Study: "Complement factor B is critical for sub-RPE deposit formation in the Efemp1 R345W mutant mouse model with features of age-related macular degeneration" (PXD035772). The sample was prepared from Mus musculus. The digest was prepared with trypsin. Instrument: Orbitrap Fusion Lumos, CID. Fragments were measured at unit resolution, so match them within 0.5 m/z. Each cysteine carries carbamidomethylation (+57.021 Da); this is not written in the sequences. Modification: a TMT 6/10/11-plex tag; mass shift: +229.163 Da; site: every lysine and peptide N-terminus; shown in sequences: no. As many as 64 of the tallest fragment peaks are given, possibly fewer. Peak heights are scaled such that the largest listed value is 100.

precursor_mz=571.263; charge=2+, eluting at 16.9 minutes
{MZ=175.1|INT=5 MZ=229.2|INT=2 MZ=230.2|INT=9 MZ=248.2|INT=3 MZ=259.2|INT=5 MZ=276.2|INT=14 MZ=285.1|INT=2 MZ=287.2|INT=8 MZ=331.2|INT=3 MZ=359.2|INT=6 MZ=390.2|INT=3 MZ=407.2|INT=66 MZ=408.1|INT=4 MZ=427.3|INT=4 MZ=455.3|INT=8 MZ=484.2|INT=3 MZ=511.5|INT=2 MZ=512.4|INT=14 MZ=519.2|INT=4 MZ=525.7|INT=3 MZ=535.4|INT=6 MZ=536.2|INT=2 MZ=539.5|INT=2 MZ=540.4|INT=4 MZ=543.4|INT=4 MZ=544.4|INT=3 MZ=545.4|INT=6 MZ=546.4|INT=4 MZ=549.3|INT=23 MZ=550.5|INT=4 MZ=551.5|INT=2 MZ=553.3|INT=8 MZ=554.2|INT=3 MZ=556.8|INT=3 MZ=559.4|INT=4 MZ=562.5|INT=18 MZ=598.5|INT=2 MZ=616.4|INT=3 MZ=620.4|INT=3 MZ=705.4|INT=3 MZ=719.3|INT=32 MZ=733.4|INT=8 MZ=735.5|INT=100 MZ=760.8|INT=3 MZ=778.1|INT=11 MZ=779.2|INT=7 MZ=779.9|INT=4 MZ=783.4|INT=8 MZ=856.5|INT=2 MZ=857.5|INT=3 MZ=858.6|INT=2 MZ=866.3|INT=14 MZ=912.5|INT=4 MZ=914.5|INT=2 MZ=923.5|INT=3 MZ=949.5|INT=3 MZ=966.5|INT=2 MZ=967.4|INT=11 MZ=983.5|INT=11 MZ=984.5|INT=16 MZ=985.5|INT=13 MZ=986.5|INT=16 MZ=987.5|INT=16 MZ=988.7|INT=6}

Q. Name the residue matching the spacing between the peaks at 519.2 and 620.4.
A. Taking the difference yields 101.2, in agreement with threonine (T), residue mass 101.0.

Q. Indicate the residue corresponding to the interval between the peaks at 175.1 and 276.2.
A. Peak-to-peak difference 101.1; matches threonine (T), residue mass 101.0.

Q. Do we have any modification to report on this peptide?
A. No, nothing to report.

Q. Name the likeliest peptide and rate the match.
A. ECTDMTR, probability 99%

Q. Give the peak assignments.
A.
  175.1 y1
  259.2 y2-NH3
  276.2 y2
  331.2 a1
  359.2 b1
  390.2 y3-NH3
  407.2 y3
  408.1 y3 M+1
  519.2 b2
  562.5 prec-H2O(2+)
  620.4 b3
  735.5 b4
  783.4 y6
  866.3 b5
  949.5 b6-H2O
  967.4 b6

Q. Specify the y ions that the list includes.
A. y1, y2, y3 and y6.